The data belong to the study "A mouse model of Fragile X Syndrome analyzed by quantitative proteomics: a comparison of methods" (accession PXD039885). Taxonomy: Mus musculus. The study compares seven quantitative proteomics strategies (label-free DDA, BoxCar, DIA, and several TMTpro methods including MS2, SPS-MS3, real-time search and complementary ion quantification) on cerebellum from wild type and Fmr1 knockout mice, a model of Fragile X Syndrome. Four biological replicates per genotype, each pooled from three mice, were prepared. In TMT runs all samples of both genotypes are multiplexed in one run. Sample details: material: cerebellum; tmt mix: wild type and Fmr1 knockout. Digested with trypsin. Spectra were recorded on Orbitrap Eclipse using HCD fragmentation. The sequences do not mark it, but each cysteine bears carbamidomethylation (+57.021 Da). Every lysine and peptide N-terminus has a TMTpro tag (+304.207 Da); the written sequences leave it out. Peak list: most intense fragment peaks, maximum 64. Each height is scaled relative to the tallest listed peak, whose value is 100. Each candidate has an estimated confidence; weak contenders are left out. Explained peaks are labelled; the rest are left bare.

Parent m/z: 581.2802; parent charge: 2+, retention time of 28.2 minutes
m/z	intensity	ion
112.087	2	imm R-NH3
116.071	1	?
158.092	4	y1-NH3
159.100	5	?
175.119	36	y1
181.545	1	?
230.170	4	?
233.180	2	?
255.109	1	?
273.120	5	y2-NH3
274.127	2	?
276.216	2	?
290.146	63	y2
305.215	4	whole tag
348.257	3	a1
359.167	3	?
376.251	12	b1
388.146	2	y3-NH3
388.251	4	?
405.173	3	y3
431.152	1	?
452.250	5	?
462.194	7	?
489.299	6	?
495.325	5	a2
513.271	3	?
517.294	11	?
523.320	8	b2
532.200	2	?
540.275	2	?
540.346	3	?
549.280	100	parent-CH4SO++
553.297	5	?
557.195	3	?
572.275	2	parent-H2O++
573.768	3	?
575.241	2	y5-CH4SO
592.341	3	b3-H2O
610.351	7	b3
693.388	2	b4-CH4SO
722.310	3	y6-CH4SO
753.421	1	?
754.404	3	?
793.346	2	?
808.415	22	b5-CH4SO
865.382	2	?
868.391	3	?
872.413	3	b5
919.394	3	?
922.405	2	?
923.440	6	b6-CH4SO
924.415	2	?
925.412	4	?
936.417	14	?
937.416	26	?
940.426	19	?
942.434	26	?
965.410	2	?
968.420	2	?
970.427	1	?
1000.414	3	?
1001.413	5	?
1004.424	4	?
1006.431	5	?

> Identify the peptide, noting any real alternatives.
AFSM[Oxidation]DDR (prob. 99%)

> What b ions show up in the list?
b1, b2, b3 and b5.

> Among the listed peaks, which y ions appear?
y1, y2 and y3.

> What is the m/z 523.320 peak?
Peak at m/z 523.320, assigned b2: the first 2 residues (AF), charge 1+.

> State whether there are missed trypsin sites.
Count: 0.